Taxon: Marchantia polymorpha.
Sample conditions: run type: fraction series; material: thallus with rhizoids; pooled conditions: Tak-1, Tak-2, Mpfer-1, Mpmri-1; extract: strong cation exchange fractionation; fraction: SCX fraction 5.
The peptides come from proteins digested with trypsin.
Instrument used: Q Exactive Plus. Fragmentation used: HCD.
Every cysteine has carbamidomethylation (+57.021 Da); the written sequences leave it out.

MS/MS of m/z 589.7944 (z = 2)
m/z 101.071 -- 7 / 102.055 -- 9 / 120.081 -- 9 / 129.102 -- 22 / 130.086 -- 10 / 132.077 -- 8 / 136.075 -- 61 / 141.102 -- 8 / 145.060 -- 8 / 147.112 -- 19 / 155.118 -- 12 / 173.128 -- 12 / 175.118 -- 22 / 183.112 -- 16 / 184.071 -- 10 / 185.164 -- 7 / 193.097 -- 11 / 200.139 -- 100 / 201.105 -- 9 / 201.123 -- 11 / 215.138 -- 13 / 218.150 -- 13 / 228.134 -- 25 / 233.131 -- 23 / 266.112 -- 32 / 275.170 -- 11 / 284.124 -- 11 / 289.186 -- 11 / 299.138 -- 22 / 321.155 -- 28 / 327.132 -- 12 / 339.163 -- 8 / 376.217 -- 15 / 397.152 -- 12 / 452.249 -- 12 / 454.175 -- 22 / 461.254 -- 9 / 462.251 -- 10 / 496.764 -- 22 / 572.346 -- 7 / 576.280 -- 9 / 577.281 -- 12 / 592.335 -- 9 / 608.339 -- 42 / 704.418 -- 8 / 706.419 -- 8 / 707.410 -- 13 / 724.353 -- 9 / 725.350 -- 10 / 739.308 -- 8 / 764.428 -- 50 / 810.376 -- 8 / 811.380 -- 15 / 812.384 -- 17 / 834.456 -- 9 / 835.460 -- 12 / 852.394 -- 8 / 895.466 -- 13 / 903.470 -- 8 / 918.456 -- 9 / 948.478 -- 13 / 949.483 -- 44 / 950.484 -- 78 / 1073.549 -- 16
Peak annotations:
  102.055 a1
  129.102 y1-H2O
  130.086 y1-NH3
  136.075 imm. Y
  147.112 y1
  200.139 y2-H2O
  201.123 y2-NH3
  218.150 y2
  266.112 b3-H2O
  284.124 b3
  289.186 y3
  397.152 b4-H2O
  452.249 y4
  454.175 b5-H2O
  496.764 y10++
  608.339 y6
  707.410 y7
  764.428 y8
  895.466 y9
Sequences that fit:
  EGPMGVGVYAAK - probable
PTMs: none; Molecular formula: C52H83N13O16S; Monoisotopic mass: 1177.5801 Da; Intensity explained: 43%; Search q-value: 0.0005